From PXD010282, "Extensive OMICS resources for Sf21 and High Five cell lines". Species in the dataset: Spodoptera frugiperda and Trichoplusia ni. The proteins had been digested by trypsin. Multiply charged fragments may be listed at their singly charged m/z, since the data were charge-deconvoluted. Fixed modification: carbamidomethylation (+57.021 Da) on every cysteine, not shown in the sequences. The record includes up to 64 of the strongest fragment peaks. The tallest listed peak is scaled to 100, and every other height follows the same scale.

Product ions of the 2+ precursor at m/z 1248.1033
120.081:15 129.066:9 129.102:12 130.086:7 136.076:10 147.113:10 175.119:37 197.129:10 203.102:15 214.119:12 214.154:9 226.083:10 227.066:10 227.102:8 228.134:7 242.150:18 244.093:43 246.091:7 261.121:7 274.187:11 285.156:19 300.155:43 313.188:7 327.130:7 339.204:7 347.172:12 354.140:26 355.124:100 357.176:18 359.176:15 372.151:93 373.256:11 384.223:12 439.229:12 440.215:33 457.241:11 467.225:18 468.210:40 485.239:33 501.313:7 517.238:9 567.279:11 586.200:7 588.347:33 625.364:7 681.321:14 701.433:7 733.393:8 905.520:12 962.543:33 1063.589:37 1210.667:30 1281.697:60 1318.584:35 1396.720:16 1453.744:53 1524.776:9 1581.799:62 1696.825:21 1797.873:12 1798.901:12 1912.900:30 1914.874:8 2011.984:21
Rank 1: AAAAVASYLVLM[+15.9949]PEDEDMLENVK (0.90)
PTMs: oxidation on M12
Chemical formula: C108H175N25O38S2
Monoisotopic mass: 2494.1971 Da
Error: -2.0 ppm
Intensity explained: 9%
Measured neutral mass: 2494.192 Da
Fragment annotation: 147.113 -> y1, 733.393 -> y6, 1318.584 -> y11, 214.119 -> b3, 285.156 -> b4, 384.223 -> b5, 129.102 -> y1-H2O, 130.086 -> y1-NH3, 136.076 -> imm. Y